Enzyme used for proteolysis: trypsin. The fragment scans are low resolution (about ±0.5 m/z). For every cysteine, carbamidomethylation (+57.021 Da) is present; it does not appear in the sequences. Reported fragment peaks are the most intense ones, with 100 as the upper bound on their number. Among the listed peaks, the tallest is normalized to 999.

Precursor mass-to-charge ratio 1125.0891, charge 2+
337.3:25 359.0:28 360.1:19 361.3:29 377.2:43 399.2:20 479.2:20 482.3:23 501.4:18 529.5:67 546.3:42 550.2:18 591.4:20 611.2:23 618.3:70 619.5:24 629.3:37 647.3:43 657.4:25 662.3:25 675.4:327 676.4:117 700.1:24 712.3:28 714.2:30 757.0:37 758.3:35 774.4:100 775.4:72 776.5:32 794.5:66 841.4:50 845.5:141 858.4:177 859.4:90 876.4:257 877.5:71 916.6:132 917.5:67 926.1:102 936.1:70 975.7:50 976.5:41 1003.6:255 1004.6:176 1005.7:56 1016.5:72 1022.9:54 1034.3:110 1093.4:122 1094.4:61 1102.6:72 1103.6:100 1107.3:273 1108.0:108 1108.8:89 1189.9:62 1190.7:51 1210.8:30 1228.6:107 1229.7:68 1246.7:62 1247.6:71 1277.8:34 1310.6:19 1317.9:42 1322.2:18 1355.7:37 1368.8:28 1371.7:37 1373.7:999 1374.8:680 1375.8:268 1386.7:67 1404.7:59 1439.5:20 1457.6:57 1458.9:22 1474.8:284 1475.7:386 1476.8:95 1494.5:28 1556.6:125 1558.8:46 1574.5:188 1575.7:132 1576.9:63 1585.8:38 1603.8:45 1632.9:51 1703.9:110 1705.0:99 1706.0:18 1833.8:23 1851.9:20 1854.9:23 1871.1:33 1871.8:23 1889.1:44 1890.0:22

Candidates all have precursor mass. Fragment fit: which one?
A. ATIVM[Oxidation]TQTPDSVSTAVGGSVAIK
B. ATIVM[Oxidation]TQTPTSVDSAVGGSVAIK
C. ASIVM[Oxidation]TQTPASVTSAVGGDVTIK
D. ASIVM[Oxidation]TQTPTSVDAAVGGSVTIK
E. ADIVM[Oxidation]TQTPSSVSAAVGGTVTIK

E = ADIVM[Oxidation]TQTPSSVSAAVGGTVTIK.

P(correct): 99%
Assigned peaks:
* 1373.7 = y(15)
* 1374.8 = y(15) isotope
* 1475.7 = b(15)
* 675.4 = y(7)
* 1474.8 = y(16)
* 876.4 = b(8)
* 1003.6 = y(11)
* 858.4 = b(8)-H2O
* 1004.6 = y(11) isotope
* 845.5 = y(9)
* 916.6 = y(10)
* 1556.6 = b(16)-H2O
* 676.4 = y(7) isotope
* 1703.9 = y(18)
* 1228.6 = b(12)-H2O
* 926.1 = y(19)++
* 774.4 = y(8)
* 1705.0 = y(18) isotope
* 1476.8 = b(15) isotope
* 1102.6 = y(12)
* 877.5 = b(8) isotope
* 618.3 = y(6)
* 917.5 = y(10) isotope
* 1386.7 = b(14)-H2O
* 1246.7 = b(12)
* 1404.7 = b(14)
* 1603.8 = a(17)
* 647.3 = b(6)
* 546.3 = b(5)
* 1585.8 = y(17)-NH3
* 1355.7 = y(15)-H2O
* 629.3 = b(6)-H2O
* 758.3 = b(7)-NH3
* 361.3 = y(3)
* 657.4 = y(7)-H2O
* 619.5 = y(6) isotope
* 1833.8 = y(19)-NH3
* 399.2 = b(4)